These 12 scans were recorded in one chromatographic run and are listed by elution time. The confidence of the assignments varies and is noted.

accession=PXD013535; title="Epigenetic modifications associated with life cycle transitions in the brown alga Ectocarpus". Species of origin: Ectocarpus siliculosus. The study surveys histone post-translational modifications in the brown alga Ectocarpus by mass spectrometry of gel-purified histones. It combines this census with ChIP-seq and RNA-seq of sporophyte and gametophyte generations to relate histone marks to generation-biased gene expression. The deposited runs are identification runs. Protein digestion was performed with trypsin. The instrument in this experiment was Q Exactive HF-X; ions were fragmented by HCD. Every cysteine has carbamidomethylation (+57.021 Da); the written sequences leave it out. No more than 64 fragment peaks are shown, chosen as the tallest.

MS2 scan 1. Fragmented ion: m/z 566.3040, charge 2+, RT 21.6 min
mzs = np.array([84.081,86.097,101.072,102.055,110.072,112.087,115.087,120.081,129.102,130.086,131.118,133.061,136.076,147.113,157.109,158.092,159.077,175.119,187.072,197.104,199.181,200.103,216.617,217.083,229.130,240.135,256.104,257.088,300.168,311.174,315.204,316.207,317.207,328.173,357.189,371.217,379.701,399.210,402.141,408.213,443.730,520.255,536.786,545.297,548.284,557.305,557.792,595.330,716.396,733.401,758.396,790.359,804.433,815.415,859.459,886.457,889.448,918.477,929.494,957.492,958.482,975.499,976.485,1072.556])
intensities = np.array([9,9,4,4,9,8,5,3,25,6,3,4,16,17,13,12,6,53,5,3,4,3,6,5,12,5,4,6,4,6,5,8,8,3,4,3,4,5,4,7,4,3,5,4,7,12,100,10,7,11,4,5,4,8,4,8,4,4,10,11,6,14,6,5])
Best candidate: RGNAPVYGAAR (high)
Monoisotopic mass: 1130.5945 Da
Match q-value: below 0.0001
Peak identities:
557.792	precursor-NH3^2
175.119	y1
136.076	imm Y
975.499	y10
157.109	y1-H2O
557.305	precursor-H2O^2
229.130	y2-NH3
158.092	y1-NH3
957.492	b10
733.401	y7
929.494	a10
595.330	b6
112.087	imm R-NH3
886.457	b9
815.415	b8
408.213	b8^2
958.482	y10-NH3
399.210	b4
357.189	y4-NH3
758.396	b7
300.168	y3-NH3
918.477	y9
804.433	y8
379.701	b7^2
443.730	b9^2
371.217	a4
520.255	y5-NH3
197.104	b2-NH3
328.173	b3
200.103	internal GAA

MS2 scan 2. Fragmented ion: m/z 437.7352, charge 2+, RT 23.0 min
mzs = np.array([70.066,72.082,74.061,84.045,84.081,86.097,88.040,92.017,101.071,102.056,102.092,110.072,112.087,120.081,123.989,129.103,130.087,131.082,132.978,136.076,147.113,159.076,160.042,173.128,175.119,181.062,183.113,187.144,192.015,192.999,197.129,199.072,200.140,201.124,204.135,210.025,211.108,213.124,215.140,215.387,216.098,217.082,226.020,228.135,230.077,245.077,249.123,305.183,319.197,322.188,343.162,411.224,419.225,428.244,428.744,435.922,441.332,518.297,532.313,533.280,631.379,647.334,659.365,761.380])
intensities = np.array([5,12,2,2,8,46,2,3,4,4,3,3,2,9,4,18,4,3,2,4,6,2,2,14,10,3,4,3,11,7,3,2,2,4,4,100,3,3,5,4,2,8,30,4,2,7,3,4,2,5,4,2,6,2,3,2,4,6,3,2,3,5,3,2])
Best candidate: LNDINTGK (high)
Monoisotopic mass: 873.4556 Da
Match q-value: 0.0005
Peak identities:
86.097	imm L/I
129.103	y1-H2O
84.081	imm K-NH3
147.113	y1
419.225	y4
647.334	y6
228.135	b2
130.087	y1-NH3
343.162	b3
305.183	y3
204.135	y2
211.108	b2-NH3
532.313	y5
761.380	y7
200.140	a2
88.040	imm D
74.061	imm T

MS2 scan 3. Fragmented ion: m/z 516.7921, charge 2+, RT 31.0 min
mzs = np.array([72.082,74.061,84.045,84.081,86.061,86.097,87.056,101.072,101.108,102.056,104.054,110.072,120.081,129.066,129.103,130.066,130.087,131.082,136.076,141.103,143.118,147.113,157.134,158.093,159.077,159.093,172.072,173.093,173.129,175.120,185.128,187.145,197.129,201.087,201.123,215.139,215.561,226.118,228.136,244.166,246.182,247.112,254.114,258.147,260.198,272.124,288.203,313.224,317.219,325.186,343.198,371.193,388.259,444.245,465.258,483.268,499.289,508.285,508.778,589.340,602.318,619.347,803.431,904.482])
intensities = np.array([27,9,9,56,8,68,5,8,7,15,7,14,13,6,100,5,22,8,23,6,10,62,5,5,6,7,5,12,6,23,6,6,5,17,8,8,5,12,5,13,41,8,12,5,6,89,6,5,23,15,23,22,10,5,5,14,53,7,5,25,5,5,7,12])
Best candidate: KTVDPMTLK (high)
Monoisotopic mass: 1031.5685 Da
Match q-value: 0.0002
Peak identities:
129.103	y1-H2O
86.097	imm L/I
147.113	y1
84.081	imm K-NH3
72.082	imm V
589.340	y5
130.087	y1-NH3
904.482	y8
74.061	imm T
101.108	a1
104.054	imm M
803.431	y7
260.198	y2
444.245	b4

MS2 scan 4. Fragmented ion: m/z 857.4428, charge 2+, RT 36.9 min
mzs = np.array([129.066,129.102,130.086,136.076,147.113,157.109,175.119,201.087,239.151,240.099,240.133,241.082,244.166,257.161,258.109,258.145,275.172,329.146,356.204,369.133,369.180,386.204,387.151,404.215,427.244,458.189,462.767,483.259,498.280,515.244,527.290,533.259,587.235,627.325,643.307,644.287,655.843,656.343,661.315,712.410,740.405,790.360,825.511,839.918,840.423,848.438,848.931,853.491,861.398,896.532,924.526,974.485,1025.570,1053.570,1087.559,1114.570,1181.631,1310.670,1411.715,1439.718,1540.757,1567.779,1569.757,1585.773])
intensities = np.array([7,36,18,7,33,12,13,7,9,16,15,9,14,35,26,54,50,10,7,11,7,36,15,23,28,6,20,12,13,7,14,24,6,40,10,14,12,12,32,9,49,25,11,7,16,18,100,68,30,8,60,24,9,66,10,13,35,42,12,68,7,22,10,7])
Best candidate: RQAAAEILAEQEEQK (high)
Monoisotopic mass: 1712.8693 Da
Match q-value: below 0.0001
Peak identities:
848.931	precursor-NH3^2
853.491	b8
1439.718	b13
1053.570	b10
924.526	b9
258.145	y2-NH3
275.172	y2
740.405	b7
1310.670	b12
627.325	b6
129.102	y1-H2O
386.204	y3-H2O
257.161	y2-H2O
1181.631	b11
147.113	y1
661.315	y5
861.398	y7
427.244	b4
258.109	internal EQ
790.360	y6
974.485	y8
533.259	y4
404.215	y3
1567.779	b14
462.767	b9^2
130.086	y1-NH3
848.438	precursor-H2O^2
240.099	internal EQ-H2O
387.151	internal EQE
527.290	b10^2
644.287	y5-NH3
498.280	b5
656.343	b12^2+i
1411.715	y13-H2O
655.843	b12^2
643.307	y5-H2O
329.146	internal AEQ
1087.559	y9
712.410	a7
1025.570	a10
896.532	a9
515.244	y4-H2O
201.087	internal AE
356.204	b3
1540.757	y14-NH3
458.189	internal AEQE

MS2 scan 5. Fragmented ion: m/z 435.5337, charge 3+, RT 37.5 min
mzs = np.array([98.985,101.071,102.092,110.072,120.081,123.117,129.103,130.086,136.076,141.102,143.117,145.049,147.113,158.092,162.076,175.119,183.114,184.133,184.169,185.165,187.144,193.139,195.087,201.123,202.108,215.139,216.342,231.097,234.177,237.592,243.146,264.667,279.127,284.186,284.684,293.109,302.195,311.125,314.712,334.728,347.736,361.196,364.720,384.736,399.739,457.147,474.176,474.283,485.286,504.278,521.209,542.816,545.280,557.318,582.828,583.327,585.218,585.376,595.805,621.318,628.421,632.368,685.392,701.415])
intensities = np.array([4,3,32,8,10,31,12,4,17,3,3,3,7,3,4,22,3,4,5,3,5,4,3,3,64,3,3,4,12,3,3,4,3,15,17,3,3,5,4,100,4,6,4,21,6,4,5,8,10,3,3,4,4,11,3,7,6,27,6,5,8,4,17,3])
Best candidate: HGM(ox)DQVM(ox)IWR (fairly high)
Monoisotopic mass: 1303.5802 Da
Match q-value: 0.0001
Peak identities:
175.119	y1
557.318	y4-CH4SO
474.283	y3
110.072	imm H
361.196	y2
585.218	b5
621.318	y4
457.147	b4
293.109	b5^2
158.092	y1-NH3
521.209	b5-CH4SO
101.071	imm Q
195.087	b2

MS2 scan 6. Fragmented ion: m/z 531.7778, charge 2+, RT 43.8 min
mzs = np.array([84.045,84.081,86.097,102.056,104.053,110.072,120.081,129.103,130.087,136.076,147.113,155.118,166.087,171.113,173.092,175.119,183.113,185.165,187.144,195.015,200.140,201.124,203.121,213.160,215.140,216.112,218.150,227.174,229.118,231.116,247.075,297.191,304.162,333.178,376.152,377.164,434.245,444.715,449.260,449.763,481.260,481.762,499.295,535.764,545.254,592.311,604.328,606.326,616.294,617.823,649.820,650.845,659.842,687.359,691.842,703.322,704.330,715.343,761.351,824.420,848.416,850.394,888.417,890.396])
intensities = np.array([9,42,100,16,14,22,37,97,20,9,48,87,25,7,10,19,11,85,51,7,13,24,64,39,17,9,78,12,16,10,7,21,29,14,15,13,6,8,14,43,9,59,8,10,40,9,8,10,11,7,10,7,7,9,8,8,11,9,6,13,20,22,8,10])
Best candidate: TIVEADMGVK (fairly high)
Monoisotopic mass: 1061.5427 Da
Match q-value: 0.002
Peak identities:
86.097	imm L/I
129.103	y1-H2O
187.144	a2
147.113	y1
84.081	imm K-NH3
848.416	y8
130.087	y1-NH3
215.140	b2
102.056	imm E
104.053	imm M
84.045	imm E-H2O
481.260	y9^2
434.245	y4

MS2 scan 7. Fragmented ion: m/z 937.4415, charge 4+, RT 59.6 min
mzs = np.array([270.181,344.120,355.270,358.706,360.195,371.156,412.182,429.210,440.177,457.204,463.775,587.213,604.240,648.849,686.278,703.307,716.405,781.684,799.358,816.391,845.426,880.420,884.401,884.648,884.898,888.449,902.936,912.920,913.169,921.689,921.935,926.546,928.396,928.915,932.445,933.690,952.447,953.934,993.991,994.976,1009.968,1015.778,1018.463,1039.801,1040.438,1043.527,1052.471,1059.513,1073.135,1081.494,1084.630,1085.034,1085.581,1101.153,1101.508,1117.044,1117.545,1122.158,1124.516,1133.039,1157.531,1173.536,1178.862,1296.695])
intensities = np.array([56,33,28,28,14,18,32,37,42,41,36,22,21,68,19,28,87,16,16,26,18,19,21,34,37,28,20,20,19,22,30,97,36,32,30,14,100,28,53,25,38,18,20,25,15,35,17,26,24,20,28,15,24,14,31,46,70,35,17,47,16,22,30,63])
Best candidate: VLGLFTASHLSYDHDRLSEGENSHEPSIM(ox)EMTK (low); or VLGLFTASHLSYDHDRLSEGENSHEPSIMEM(ox)TK (very low)
Peak identities for the leading candidate:
952.447	y8
270.181	b3
884.898	y31^4+2i
1122.158	y29^3
884.648	y31^4+i
932.445	b25^3
1178.862	y31^3
888.449	y8-CH4SO
1073.135	y28^3
884.401	y31^4
1081.494	y9
1015.778	y26^3
781.684	y20^3

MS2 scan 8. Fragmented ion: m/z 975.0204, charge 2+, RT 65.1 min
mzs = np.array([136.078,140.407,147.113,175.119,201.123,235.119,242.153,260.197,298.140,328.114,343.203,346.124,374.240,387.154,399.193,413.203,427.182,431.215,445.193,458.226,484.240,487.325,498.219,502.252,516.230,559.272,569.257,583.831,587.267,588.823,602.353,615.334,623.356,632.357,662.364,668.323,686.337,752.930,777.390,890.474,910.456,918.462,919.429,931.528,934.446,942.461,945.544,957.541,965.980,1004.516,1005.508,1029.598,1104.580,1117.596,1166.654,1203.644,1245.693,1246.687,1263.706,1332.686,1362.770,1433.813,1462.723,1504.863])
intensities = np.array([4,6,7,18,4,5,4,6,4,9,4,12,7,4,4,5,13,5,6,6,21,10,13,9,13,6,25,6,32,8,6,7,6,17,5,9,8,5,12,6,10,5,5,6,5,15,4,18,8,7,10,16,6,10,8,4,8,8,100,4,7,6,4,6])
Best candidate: EDTVAAVPHGGTLVDLNLK (high)
Monoisotopic mass: 1948.0266 Da
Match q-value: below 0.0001
Peak identities:
1263.706	y12
587.267	b6
569.257	b6-H2O
632.357	y12^2
1029.598	y10
516.230	b5
498.219	b5-H2O
427.182	b4-H2O
346.124	b3
487.325	y4
328.114	b3-H2O
668.323	b7-H2O
686.337	b7
1246.687	y12-NH3
1166.654	y11
1245.693	y12-H2O
374.240	y3
1362.770	y13
147.113	y1
583.831	y11^2
260.197	y2
445.193	b4
602.353	y5
1504.863	y15
1433.813	y14
623.356	y12-H2O^2
559.272	b12-H2O^2
235.119	internal PH
752.930	y15^2
1462.723	b15
201.123	internal TV

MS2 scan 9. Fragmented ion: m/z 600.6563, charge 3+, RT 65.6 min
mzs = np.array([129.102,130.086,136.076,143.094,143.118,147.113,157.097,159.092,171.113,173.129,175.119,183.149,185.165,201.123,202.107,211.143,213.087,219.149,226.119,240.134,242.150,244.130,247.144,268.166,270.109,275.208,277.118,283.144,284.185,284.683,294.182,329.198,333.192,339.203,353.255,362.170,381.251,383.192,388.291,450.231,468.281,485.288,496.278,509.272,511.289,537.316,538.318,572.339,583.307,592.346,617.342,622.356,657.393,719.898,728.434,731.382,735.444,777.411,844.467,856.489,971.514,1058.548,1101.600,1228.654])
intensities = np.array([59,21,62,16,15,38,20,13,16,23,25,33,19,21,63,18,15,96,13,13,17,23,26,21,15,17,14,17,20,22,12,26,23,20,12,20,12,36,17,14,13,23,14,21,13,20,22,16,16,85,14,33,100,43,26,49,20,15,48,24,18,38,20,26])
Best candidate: VFDPLGLSDGAAPGDIKK (high)
Monoisotopic mass: 1798.9465 Da
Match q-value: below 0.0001
Peak identities:
657.393	y6
219.149	a2
129.102	y1-H2O
719.898	y15^2
147.113	y1
1058.548	y11
383.192	internal DPLG
247.144	b2
728.434	y7
329.198	y6^2
1228.654	y13
856.489	y9
130.086	y1-NH3
268.166	internal PLG
362.170	b3
971.514	y10
275.208	y2
388.291	y3
583.307	internal PLGLSD
777.411	y16^2
270.109	internal PGD
511.289	internal PGDIK
468.281	internal PLGLS
240.134	internal AAP
381.251	internal PLGL
Likely also present: QPLQILGTGFK, charge 2, m/z 601.35; its peaks: b2 226.119, y2 294.182, b3 339.203, y5 509.272, y6 622.356, y7 735.444

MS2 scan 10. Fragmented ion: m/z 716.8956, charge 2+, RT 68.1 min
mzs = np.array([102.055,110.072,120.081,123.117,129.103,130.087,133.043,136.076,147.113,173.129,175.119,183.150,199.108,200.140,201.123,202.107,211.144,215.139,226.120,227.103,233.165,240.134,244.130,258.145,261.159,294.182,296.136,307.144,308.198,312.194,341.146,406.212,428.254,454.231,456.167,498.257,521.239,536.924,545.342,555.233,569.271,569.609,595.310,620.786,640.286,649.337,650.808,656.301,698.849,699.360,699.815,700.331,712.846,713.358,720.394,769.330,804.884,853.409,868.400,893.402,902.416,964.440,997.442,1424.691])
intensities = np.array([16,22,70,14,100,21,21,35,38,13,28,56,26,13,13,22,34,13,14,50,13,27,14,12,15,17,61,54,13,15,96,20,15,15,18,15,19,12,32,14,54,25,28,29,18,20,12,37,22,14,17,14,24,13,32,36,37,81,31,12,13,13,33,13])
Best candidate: KELGWVPEISFK (fairly high)
Monoisotopic mass: 1431.7762 Da
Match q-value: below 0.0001
Peak identities:
129.103	y1-H2O
120.081	imm F
147.113	y1
720.394	y6
240.134	b2-H2O
130.087	y1-NH3
294.182	y2
102.055	imm E
428.254	b4
258.145	b2

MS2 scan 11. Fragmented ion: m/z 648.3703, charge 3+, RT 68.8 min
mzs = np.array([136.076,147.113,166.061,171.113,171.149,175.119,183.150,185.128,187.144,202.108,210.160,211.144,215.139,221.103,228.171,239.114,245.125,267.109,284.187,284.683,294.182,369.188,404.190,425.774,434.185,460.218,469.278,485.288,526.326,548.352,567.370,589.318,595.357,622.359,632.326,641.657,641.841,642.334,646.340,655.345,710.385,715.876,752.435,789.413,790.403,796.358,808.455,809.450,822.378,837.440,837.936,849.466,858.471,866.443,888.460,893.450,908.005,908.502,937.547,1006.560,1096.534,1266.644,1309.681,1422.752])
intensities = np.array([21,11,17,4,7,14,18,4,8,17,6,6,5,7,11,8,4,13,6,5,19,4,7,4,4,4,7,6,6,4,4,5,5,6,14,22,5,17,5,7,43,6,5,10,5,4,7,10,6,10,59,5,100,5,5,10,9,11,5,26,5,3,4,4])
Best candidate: KVPDRLIDPTSVTNIFK (high)
Monoisotopic mass: 1942.0888 Da
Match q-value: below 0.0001
Peak identities:
858.471	y15^2
710.385	internal PDRLID
1006.560	y9
294.182	y2
228.171	b2
908.502	y16^2+i
147.113	y1
908.005	y16^2
808.455	y7
469.278	b8^2
622.359	y5
210.160	b2-H2O
211.144	b2-NH3
937.547	b8
849.466	y15-H2O^2
752.435	y13^2
595.357	internal PDRLI
369.188	internal PDR

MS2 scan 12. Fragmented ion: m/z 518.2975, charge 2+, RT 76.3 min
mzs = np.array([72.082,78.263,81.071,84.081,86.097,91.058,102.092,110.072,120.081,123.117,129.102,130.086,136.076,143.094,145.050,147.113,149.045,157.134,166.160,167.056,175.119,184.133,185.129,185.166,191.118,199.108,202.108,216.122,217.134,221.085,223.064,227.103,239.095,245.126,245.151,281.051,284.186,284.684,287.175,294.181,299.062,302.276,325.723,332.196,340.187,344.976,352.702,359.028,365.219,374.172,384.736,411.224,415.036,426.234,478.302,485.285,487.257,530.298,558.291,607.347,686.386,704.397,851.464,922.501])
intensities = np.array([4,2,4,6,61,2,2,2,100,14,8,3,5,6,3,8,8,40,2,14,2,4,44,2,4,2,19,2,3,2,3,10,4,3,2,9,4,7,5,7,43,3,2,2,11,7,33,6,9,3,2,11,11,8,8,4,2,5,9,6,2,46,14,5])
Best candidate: LAFPELAFK (high)
Monoisotopic mass: 1034.5801 Da
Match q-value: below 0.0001
Peak identities:
120.081	imm F
86.097	imm L/I
704.397	y6
185.129	b2
157.134	a2
352.702	y6^2
851.464	y7
411.224	internal PELA
340.187	internal PEL
227.103	internal PE
558.291	b5
365.219	y3
426.234	y7^2
478.302	y4
129.102	y1-H2O
147.113	y1
294.181	y2
84.081	imm K-NH3
607.347	y5
922.501	y8
530.298	a5
217.134	internal FP-CO
245.126	internal FP
130.086	y1-NH3
374.172	internal FPE
332.196	b3
199.108	internal PE-CO
487.257	internal FPEL
686.386	y6-H2O